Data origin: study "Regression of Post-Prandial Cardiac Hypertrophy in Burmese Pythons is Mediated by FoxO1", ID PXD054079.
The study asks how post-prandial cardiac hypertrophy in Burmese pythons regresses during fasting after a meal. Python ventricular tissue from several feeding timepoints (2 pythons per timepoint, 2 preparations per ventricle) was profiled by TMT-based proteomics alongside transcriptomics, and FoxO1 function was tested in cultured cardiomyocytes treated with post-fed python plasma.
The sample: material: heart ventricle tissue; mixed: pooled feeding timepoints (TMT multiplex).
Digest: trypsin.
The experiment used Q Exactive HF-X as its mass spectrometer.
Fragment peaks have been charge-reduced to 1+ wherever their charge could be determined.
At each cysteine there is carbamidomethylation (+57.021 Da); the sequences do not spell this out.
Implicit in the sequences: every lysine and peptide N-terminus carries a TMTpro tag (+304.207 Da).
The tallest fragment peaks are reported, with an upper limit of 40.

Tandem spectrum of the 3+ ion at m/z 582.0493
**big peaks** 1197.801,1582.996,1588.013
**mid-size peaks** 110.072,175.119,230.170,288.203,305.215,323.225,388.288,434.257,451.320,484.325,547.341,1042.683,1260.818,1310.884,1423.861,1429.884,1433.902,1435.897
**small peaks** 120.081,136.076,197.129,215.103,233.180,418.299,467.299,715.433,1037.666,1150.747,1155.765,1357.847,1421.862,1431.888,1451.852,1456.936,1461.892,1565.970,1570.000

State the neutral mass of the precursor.
Multiplying (m/z − 1.00728) by 3 gives a neutral mass of 1743.126 Da.

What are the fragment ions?
175.119 is y1; 288.203 is y2; 305.215 is cleaved tag; 434.257 is b1; 467.299 is y4-NH3; 484.325 is y4; 547.341 is b2; 715.433 is b4; 1197.801 is y8; 1260.818 is b6; 1310.884 is y9; 1456.936 is b8

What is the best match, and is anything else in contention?
ELPALKPVLR [very high, 99%]

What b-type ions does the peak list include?
b1, b2, b4, b6 and b8.